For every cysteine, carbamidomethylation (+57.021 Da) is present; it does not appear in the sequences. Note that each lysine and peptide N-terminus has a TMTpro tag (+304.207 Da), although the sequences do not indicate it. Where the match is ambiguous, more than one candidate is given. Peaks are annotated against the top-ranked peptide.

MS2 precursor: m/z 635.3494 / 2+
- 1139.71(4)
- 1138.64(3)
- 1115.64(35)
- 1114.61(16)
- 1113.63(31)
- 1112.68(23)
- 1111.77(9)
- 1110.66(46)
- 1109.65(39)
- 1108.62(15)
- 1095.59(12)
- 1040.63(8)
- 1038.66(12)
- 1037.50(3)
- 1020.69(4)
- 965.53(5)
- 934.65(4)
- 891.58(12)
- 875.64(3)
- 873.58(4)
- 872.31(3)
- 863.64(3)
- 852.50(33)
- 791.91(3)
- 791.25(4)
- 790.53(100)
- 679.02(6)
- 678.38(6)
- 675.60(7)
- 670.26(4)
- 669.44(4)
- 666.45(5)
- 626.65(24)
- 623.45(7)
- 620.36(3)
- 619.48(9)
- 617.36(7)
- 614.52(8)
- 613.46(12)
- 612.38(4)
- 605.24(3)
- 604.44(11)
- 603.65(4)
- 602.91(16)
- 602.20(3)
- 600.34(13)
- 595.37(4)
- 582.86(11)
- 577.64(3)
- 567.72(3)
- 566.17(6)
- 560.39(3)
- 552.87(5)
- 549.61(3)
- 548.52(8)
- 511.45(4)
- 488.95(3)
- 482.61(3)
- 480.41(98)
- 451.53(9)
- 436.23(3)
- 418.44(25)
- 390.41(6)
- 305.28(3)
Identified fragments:
| m/z | ion |
|---|---|
| 480.41 | y4 |
| 595.37 | y5 +D |
| 666.45 | y6 +A |
| 852.50 | y7 +W |
| 418.44 | b1 +L |
| 604.44 | b2 +W |
| 675.60 | b3 +A |
| 790.53 | b4 +D |
| 891.58 | b5 +T |
| 1038.66 | b6 +F |
| 1095.59 | b7 +G |
| 873.58 | b5-H2O |
| 1020.69 | b6-H2O |
| 390.41 | a1 |
| 626.65 | precursor-H2O^2+ |
| 605.24 | b2 iso1 |
Best candidate: LWADTFGR, probability 99%
PTMs: only the fixed ones
Formula: C53[13C]7H89N13[15N]2O15
Calculated mass: 1268.6838 Da
Explained intensity: 46%
Backbone bonds with an ion: 7 of 7
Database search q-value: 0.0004

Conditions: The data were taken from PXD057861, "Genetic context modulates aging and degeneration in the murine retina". Sampled organism(s): Mus musculus. Experimental condition: material: retina; mixed conditions: nine mouse strains at 4, 12 and 18 months, both sexes, plus pooled carrier channel. Protease: trypsin. Fragment spectra were generated by CID and measured on Orbitrap Eclipse. Expect fragment mass errors of up to 0.5 m/z.